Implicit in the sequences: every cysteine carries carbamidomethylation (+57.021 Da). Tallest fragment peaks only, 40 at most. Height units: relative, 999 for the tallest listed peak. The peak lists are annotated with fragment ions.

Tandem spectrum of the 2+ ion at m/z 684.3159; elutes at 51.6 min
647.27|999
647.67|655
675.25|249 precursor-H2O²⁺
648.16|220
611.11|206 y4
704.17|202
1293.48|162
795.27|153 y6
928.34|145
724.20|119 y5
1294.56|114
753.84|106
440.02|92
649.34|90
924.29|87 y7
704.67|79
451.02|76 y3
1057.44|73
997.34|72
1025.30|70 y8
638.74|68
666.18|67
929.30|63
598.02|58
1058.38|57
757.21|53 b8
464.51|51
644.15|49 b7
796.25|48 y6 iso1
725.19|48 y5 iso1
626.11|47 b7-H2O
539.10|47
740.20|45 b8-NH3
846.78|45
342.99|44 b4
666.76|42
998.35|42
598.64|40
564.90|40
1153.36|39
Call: LGGDTEAICFER
How sure: 50%
Competing matches: LGGDTEALCFER 50%
The sequence fits with Ile and with Leu.

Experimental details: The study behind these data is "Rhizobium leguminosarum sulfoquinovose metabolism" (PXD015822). The sample under study is from Rhizobium cf. leguminosarum. Digestion enzyme: trypsin. Spectra were acquired by CID fragmentation; the instrument was LTQ Orbitrap Elite. MS2 resolution: low (0.5 m/z tolerance).